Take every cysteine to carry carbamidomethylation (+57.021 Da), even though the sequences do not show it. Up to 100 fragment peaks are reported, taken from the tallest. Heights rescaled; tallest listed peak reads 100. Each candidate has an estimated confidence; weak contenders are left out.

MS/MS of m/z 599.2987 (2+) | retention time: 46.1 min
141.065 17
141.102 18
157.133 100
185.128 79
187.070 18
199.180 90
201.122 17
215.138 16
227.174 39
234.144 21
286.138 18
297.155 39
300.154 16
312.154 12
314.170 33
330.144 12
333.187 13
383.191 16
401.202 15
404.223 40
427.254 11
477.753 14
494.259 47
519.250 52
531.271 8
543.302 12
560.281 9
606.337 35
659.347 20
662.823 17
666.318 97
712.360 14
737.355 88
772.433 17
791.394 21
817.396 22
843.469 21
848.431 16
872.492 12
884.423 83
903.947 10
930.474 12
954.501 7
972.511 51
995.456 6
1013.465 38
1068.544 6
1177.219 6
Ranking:
1. ALEFAFDAASR (99%)
PTMs: none | Molecular formula: C54H80N14O17 | Theoretical neutral mass: 1196.5826 Da | Precursor mass error: +0.2 ppm | Cleavages seen: 7 of 10 | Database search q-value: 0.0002
Peak identities: y3 333.187, y4 404.223, y5 519.250, y6 666.318, y7 737.355, y8 884.423, y9 1013.465, b2 185.128, b3 314.170, y9-H2O 995.456, a2 157.133
Further peaks fit a co-eluting peptide: ADLTPAQISAVDAAHIWHPYSK (4+), giving b2 187.070, y2 234.144, b3 300.154, b4 401.202, y4 494.259, y6 817.396, y7 930.474

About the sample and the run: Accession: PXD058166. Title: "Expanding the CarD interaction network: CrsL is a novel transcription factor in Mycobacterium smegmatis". The sample analysed here came from Mycolicibacterium smegmatis. Sample details: material: cells; genotype: CarD-FLAG; treatment: anhydrotetracycline induction; dose: 1 ng/mL anhydrotetracycline; time: stationary phase (24 h); medium: Middlebrook 7H9 with 0.2% glycerol and 0.05% Tween 80; extract: anti-FLAG immunoprecipitation eluate. Digestion was done with trypsin. Instrument: Orbitrap Fusion Lumos (fragmentation by HCD).